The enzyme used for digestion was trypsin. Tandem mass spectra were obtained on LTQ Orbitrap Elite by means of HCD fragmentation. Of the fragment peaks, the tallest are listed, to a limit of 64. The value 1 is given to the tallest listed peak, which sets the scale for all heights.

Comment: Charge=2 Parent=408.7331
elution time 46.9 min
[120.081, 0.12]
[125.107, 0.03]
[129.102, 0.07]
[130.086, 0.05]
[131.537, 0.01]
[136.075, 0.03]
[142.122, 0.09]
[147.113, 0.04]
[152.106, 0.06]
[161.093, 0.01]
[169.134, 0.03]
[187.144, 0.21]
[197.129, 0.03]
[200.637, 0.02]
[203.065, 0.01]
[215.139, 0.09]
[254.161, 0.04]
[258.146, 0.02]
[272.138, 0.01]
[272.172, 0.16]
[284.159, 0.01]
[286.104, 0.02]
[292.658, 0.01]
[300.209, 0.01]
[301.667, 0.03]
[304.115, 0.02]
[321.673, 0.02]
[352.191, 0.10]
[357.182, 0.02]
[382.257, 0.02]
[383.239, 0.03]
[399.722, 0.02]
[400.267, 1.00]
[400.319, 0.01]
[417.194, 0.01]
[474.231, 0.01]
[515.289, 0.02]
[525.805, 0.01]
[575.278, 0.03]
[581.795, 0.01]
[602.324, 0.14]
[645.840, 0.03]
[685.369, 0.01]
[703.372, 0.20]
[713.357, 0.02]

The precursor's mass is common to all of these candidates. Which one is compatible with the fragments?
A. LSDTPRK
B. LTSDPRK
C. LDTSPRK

Candidate B.

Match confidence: 99%
Assignments: 147.113 = y1, 400.267 = y3, 515.289 = y4, 258.146 = y4^2+, 602.324 = y5, 301.667 = y5^2+, 703.372 = y6, 352.191 = y6^2+, 215.139 = b2, 417.194 = b4, 129.102 = y1-H2O, 130.086 = y1-NH3, 382.257 = y3-H2O, 383.239 = y3-NH3, 292.658 = y5-H2O^2+, 685.369 = y6-H2O, 197.129 = b2-H2O, 284.159 = b3-H2O, 187.144 = a2, 399.722 = precursor-H2O^2+, 203.065 = int(SD), 254.161 = int(PR), 286.104 = int(TSD-H2O), 304.115 = int(TSD)